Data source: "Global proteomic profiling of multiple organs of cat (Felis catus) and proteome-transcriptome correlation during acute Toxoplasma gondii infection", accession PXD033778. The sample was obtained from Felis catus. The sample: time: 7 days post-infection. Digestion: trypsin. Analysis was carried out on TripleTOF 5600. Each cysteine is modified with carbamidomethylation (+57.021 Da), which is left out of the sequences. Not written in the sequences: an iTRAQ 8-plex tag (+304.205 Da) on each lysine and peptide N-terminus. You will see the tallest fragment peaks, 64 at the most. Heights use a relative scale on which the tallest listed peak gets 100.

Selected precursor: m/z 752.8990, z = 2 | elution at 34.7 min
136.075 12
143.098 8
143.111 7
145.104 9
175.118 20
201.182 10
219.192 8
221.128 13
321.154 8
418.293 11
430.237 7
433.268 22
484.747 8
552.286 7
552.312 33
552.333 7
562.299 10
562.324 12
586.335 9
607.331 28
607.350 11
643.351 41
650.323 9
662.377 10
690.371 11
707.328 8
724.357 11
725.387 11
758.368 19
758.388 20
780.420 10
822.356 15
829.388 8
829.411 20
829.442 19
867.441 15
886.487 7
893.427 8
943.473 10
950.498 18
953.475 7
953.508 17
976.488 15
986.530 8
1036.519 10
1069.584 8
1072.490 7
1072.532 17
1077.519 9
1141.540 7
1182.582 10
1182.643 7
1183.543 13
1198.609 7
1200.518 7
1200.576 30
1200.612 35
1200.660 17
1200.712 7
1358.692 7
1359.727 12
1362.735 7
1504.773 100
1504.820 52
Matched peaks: 175.118 (y1+), 552.312 (y4+), 780.420 (y6+), 943.473 (y7+), 1072.532 (y8+), 433.268 (b1+), 562.324 (b2+), 725.387 (b3+), 953.475 (b5+), 321.154 (y2-NH3+), 650.323 (y5-NH3+), 1036.519 (b6-H2O+), 136.075 (immonium Y)
Shortlist:
- QEYLDTLYR, 99%
PTMs: only the fixed ones
Formula: C61[13C]7H105N16[15N]O21
Precursor mass error: -2.8 ppm
Intensity explained: 19%
Protein: Eukaryotic translation initiation factor 3 subunit E (EIF3E, A0ABI7WE45)
Residues: 153-161
Protein's organism: Felis catus